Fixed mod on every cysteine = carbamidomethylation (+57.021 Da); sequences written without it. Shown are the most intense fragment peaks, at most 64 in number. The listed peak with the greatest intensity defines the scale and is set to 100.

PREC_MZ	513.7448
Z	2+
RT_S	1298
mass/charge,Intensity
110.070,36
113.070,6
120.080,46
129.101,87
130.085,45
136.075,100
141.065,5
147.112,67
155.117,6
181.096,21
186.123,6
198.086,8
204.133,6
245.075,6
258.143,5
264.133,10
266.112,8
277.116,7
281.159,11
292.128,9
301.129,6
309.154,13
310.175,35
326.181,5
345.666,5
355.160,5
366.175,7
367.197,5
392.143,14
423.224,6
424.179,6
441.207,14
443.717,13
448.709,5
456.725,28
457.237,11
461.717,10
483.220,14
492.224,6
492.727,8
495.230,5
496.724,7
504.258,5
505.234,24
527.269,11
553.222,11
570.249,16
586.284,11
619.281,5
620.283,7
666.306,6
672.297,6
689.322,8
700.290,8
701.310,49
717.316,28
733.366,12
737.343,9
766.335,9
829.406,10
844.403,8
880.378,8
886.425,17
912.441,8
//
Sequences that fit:
  [Delta:H(2)C(2)]-NGKDEFYK [very likely]
Modified residues: an acetaldehyde adduct on the N-terminus; Matched intensity: 67%; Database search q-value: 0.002; Protein: Glutathione hydrolase proenzyme (Fjoh_4506, A5FBB1); Protein positions: 215-222; Taxon: Flavobacterium johnsoniae; Observed mass: 1025.475 Da; Residues the ladder does not order: none
Fragment matches:
- 113.07: a1
- 120.08: imm F
- 129.10: y1-18
- 130.09: y1-17
- 136.08: imm Y
- 141.07: b1
- 147.11: y1
- 186.12: GK internal
- 198.09: b2
- 245.08: DE internal
- 277.12: b5-17^2
- 309.15: b3-17
- 310.18: y2
- 326.18: b3
- 392.14: DEF internal
- 424.18: b4-17
- 441.21: b4
- 443.72: y7^2
- 505.23: p-17^2
- 553.22: b5-17
- 570.25: b5
- 586.28: y4
- 689.32: a6
- 700.29: b6-17
- 701.31: y5
- 717.32: b6
- 829.41: y6
- 880.38: b7
- 886.43: y7

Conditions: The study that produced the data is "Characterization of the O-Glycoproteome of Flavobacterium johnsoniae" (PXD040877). The sample was obtained from Flavobacterium johnsoniae UW101. Experimental condition: strain: UW101; material: soluble fraction; extract: SDS-PAGE gel bands, trypsin digest. Protein cleavage by trypsin. Acquisition was done on Orbitrap Fusion Lumos.